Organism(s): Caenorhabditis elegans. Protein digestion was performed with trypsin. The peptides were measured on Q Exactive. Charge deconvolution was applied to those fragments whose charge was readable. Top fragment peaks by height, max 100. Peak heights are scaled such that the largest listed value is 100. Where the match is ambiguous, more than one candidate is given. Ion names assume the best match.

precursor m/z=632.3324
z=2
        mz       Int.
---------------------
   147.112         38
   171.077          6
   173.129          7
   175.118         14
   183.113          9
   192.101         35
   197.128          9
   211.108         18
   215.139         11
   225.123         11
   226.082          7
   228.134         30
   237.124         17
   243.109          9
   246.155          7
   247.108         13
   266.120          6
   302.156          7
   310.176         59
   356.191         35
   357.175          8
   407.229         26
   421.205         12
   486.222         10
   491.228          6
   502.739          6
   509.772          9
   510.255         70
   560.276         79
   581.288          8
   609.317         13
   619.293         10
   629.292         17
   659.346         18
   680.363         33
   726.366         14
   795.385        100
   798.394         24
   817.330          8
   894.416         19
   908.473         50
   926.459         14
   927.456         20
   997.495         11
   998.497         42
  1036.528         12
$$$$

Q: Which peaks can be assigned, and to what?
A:
y1	147.112
b2-NH3	211.108
b2	228.134
internal-NQ	243.109
y2	310.176
b3	356.191
internal-QIN(deam)	357.175
y3-H2O	421.205
y4	510.255
y5	609.317
y6	680.363
y7	795.385
y8	908.473
y9	1036.528

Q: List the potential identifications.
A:
  LNQIN(deam)AVAEYK - 99%

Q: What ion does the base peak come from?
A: The identity of the m/z 795.385 peak is y7: the last 7 residues (NAVAEYK), charge 1+.